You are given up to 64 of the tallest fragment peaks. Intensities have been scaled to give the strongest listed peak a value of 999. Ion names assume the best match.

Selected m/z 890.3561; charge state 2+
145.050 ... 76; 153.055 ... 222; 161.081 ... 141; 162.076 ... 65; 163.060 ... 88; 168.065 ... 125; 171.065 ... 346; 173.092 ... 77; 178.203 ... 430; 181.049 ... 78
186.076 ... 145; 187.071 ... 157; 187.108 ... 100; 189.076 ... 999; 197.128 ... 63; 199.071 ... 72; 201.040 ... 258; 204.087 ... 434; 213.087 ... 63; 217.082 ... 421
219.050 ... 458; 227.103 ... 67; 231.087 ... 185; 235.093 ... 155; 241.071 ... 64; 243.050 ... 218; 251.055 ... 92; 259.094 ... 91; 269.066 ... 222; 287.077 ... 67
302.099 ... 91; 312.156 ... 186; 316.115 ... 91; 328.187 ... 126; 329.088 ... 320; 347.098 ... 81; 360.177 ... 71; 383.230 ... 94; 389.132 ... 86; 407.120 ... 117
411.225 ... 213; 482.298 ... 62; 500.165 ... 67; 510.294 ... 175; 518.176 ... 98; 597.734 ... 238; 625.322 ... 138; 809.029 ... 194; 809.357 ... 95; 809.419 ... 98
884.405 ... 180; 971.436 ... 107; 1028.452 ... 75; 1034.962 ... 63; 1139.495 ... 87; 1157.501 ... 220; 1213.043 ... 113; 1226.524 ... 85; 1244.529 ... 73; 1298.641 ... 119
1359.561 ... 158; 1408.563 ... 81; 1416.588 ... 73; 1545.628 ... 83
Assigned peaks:
mz,ion
197.13,b2
217.08,y2-18
235.09,y2
302.10,int(DGE)
312.16,b3
316.12,int(GEE)
383.23,a4
389.13,int(DSGE)
411.23,b4
482.30,a5
510.29,b5
518.18,y5-18
625.32,b6
884.41,b9
971.44,b10
1028.45,b11
1139.50,b12-18
1157.50,b12
1226.52,b13-18
1244.53,b13
1359.56,b14
1416.59,b15
1545.63,b16
Hits:
1. VPDVVDGSDSGESDGEES | 0.98
Intensity explained: 30%
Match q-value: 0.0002
Protein's organism: Physcomitrium patens

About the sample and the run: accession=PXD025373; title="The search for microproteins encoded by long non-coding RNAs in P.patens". Species: Physcomitrium patens. The sample: material: gametophore; extract: endogenous peptides. Data were acquired on peptides that had not been treated with a protease. Fragment spectra were generated by HCD and measured on Q Exactive HF.